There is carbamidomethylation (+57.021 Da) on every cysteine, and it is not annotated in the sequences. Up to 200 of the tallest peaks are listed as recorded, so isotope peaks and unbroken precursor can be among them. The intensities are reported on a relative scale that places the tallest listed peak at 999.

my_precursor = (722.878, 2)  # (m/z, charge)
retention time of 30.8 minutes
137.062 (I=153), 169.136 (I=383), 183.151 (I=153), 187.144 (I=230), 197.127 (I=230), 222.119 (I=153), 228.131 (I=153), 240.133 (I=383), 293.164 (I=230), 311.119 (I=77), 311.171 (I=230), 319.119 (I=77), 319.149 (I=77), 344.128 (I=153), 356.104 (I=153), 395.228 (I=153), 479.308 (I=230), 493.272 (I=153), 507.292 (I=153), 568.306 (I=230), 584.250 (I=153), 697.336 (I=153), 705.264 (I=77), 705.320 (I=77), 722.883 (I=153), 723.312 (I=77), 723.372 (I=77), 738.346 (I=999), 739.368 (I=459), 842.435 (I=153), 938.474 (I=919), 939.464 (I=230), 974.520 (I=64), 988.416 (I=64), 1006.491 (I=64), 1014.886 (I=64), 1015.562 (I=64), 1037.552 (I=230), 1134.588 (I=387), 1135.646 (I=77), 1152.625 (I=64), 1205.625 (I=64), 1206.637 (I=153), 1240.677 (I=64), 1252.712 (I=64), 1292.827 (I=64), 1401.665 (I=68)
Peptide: [-17.0265]-QKAPVSLPMDTFK
ID confidence: 99%
Next best: none found
Formula: C66H105N15O19S; Theoretical neutral mass: 1443.7432 Da; Backbone bonds with an ion: 5 of 12; From protein: aminobutyraldehyde dehydrogenase (LOC101506136, A0A1S2YRM0); Measured neutral mass: 1443.741 Da; Order not shown by the fragments: Q1-K2, P4-V5, S6-L7, P8-D10, T11-K13
Identified fragments:
738.346,y6
938.474,y8
1134.588,y10
240.133,b2
197.127,internal PV
293.164,b3-H2O
311.171,b3
222.119,b2-H2O
344.128,internal PMD
395.228,y3
507.292,b5
722.883,precursor++
1205.625,y11

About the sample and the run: In terms of species, the sample is from Cicer arietinum. Phenol extraction with methanolic ammonium acetate precipitation, TFE-based in-solution trypsin digestion, TiO2 phosphopeptide enrichment; LC-MS/MS on TripleTOF 6600. Digestion enzyme: trypsin. Acquired on TripleTOF 6600.